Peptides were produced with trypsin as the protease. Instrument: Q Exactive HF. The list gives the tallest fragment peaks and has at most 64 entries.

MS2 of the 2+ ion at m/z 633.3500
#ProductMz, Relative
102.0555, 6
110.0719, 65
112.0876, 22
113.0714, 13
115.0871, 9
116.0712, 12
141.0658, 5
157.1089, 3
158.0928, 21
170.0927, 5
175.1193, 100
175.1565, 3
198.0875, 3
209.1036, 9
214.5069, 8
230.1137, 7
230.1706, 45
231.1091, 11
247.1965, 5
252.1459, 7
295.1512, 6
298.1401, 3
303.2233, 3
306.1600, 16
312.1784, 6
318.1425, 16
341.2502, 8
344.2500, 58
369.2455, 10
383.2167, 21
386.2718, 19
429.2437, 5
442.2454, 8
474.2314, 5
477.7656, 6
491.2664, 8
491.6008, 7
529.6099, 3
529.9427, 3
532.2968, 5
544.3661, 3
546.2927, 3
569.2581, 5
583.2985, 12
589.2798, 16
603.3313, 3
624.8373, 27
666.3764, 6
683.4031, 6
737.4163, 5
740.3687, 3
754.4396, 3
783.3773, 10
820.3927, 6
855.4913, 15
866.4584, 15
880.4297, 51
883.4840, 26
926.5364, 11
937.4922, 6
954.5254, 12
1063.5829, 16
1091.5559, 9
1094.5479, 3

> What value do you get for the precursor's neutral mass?
By the relation M = (m/z − 1.00728) × 2, M is 1264.685 Da.

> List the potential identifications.
1) [TMT6plex]-RPAEAEAHR (prob. 0.99)

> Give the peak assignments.
immonium E 102.0555
immonium H 110.0719
immonium R-NH3 112.0876
y1-H2O 157.1089
y1-NH3 158.0928
y1 175.1193
internal-AH 209.1036
intact tag 230.1706
y2-NH3 295.1512
internal-PAE 298.1401
y2 312.1784
y3 383.2167
b1 386.2718
b6 2+ 442.2454
b7 2+ 477.7656
b8 2+ 546.2927
internal-PAEAEA 569.2581
y5 583.2985
p-NH3 2+ 624.8373
b4-NH3 666.3764
b4 683.4031
b5-NH3 737.4163
b5 754.4396
y7 783.3773
a6 855.4913
b6-NH3 866.4584
y8 880.4297
b6 883.4840
b7-NH3 937.4922
b7 954.5254

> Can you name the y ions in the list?
y1, y2, y3, y5, y7 and y8.

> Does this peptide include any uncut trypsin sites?
No missed cleavages.